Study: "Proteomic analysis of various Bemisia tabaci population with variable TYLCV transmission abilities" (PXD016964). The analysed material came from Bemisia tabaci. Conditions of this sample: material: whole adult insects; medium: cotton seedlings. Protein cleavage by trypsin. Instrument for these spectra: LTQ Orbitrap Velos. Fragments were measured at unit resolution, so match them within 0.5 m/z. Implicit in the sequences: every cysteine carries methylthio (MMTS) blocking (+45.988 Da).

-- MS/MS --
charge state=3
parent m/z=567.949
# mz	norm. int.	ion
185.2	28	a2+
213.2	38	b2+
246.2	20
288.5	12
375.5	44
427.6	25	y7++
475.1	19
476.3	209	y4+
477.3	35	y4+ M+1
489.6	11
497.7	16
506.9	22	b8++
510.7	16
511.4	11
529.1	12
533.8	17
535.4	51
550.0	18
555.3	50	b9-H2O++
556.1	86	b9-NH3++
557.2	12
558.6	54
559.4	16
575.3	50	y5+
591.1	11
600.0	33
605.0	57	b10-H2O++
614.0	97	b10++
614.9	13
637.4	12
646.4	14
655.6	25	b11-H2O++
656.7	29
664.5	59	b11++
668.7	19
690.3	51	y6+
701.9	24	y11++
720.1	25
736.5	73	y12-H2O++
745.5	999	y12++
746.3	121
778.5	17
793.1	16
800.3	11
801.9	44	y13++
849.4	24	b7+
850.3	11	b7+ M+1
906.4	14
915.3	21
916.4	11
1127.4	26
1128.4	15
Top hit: VLSEKYEYDVTEAR (99%)
Formula: C75H116N18O27
Calculated mass: 1700.8257 Da
Explained intensity: 73%
Cleavages seen: 8 of 13
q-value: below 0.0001
From protein: Elongation factor 2 (BEMITA_LOCUS321, A0A7S5LK64)
Protein positions: 620-633
Protein's organism: Bemisia tabaci
Precursor neutral mass: 1700.825 Da